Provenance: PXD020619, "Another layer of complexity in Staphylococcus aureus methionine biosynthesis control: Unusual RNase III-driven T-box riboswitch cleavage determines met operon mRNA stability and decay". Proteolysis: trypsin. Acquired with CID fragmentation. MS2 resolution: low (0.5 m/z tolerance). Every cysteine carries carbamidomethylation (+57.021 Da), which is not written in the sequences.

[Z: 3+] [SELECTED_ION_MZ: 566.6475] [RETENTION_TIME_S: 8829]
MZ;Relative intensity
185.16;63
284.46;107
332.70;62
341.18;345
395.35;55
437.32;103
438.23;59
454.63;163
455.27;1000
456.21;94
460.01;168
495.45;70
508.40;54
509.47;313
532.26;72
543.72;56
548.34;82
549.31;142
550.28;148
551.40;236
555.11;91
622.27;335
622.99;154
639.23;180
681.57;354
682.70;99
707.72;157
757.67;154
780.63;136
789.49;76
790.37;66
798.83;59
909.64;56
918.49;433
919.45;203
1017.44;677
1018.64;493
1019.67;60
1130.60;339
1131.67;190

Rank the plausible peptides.
WFLQDVEVLINGVR(+10) [confident, 99%]

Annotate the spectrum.
185.16 (y1+), 284.46 (y2+ or y5++), 341.18 (y3+), 395.35 (b6++), 437.32 (y4-H2O+), 455.27 (y4+), 456.21 (y4+ 13C), 460.01 (b7++), 509.47 (b8++), 550.28 (y5-H2O+), 551.40 (y5-NH3+), 622.27 (b10++), 681.57 (y6+), 682.70 (y6+ 13C), 707.72 (b12++), 757.67 (b13++), 780.63 (y7+), 789.49 (b6+), 909.64 (y8+), 918.49 (b7+), 919.45 (b7+ 13C), 1017.44 (b8+), 1130.60 (b9+), 1131.67 (b9+ 13C)

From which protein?
S4 domain-containing protein YaaA (yaaA, A0A6G4IZN5), residues 34 to 47; number of other genes with the same peptide: 1.